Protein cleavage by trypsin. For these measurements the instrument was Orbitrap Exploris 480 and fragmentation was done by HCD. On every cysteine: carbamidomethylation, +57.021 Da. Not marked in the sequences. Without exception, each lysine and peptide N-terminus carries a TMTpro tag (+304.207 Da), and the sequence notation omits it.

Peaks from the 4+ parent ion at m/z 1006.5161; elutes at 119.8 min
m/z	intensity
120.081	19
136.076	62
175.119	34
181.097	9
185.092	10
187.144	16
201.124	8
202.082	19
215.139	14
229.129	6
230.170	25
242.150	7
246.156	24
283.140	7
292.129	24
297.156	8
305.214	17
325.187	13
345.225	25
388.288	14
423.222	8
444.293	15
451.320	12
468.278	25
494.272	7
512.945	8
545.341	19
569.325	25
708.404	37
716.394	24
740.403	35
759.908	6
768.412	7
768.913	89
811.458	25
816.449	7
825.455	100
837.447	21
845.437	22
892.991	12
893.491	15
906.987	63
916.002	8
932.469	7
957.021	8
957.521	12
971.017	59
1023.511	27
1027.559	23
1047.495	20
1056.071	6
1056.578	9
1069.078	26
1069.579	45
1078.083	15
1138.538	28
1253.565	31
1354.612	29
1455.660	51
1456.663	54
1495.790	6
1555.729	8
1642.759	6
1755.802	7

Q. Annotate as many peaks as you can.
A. 175.119: y1 +R, 246.156: y2 +A, 345.225: y3 +V, 444.293: y4 +V, 545.341: y5 +T, 708.404: y6 +Y, 837.447: y7 +E, 1023.511: y9 +DA, 1138.538: y10 +D, 1253.565: y11 +D, 1354.612: y12 +T, 1455.660: y13 +T, 1755.802: y16 +NSV, 468.278: b1 +Y, 569.325: b2 +T, 716.394: b3 +F, 845.437: b4 +E, 932.469: b5 +S, 1047.495: b6 +D, 740.403: b7²⁺ +K, 768.913: b8²⁺ +G, 825.455: b9²⁺ +L, 906.987: b10²⁺ +Y, 971.017: b11²⁺ +Q, 1027.559: b12²⁺ +L, 1078.083: b13²⁺ +T, 229.129: y2-NH3, 759.908: b8-H2O²⁺, 816.449: b9-H2O²⁺, 1069.078: b13-H2O²⁺, 1069.579: b13-NH3²⁺, 187.144: internal LT-CO, 201.124: internal VT, 202.082: internal NS, 215.139: internal LT, 242.150: internal QL, 292.129: internal YQ, 120.081: immonium F, 136.076: immonium Y, 305.214: cleaved tag, 1456.663: y13 isotope

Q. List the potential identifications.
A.
- YTFESDKGLYQLTINSVTTDDDAEYTVVAR (firm, 99%)